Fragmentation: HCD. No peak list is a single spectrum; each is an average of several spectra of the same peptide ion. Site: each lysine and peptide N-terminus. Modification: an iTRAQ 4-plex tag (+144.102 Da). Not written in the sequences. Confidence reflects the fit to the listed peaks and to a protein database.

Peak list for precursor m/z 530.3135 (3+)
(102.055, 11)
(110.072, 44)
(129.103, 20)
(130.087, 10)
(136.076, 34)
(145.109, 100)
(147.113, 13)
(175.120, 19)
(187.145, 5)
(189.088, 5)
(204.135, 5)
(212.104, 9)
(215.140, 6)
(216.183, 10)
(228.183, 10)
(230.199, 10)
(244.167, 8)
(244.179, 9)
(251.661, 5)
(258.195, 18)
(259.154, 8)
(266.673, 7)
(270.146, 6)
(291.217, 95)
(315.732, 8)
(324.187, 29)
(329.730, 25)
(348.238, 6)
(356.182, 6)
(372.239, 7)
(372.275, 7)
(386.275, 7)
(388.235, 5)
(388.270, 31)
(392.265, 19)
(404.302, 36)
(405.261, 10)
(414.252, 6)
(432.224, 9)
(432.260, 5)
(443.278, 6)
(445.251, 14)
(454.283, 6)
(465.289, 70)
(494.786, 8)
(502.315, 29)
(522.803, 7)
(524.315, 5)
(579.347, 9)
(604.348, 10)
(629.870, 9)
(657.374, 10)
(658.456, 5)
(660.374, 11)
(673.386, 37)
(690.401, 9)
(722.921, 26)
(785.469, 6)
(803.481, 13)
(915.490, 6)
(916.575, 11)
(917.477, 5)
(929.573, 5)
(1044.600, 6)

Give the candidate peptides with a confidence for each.
  VSTLDGTLRPNK [0.99]

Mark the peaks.
ion	m/z
tag ion	145.109
y_1+	291.217
y_7++	465.289
y_11++	673.386
y_3+	502.315
b_5+	660.374
a_1+	216.183
y_2+	405.261
y_9++	579.347
b_1+	244.179
y_10++	629.870
y_8++	522.803
b_3-H2O+	414.252
y_8+	1044.600
b_3+	432.260
y_2-NH3+	388.235
y_7+	929.573
parent-H2O+++	524.315
y_3++	251.661

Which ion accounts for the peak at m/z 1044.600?
The signal at m/z 1044.600 corresponds to y_8+, namely the last 8 residues (DGTLRPNK), charge 1+.